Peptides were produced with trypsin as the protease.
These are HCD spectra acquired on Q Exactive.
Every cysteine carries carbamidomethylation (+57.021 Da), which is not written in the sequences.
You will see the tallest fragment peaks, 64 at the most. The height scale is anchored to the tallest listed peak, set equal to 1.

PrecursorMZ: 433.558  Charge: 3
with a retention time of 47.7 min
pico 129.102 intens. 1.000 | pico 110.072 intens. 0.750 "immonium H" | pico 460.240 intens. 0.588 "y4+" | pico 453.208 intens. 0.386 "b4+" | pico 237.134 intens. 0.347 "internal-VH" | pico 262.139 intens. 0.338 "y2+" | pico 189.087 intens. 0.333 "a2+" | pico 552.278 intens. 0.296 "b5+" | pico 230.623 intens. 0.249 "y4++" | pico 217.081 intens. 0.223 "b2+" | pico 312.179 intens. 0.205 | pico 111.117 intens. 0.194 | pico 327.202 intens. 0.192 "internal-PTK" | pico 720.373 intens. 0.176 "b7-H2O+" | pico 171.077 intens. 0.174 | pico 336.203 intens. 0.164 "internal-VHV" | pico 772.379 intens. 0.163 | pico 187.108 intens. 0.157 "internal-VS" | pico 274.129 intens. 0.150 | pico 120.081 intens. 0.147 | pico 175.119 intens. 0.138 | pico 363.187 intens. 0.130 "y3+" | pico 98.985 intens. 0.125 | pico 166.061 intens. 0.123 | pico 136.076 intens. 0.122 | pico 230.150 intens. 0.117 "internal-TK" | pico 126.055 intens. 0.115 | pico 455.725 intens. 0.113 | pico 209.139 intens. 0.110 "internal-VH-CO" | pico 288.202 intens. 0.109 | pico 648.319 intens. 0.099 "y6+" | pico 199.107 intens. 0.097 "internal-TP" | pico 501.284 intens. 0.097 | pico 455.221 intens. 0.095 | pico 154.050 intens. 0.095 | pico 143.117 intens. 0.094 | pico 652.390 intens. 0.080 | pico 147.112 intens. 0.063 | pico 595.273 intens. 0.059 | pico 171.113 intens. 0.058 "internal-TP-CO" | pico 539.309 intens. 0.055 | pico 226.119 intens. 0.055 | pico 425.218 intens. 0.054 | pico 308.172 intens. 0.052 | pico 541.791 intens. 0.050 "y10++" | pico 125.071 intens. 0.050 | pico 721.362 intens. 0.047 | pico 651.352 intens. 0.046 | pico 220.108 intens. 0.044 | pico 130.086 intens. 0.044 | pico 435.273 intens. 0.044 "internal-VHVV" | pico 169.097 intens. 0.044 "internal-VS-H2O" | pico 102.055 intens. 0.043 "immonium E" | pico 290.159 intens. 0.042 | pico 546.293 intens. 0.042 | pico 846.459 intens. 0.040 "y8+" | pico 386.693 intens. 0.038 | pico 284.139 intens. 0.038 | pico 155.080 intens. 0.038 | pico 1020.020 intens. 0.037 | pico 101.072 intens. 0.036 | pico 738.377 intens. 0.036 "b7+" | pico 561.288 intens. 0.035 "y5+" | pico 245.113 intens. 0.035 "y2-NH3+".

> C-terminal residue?
D, that is, aspartate.

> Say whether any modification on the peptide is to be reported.
No, none.

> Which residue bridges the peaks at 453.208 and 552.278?
Spacing 99.070 -> valine (V), residue mass 99.068.

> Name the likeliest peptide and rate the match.
SEVHVVSTPTKD (99%)

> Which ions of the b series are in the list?
b2, b4, b5 and b7.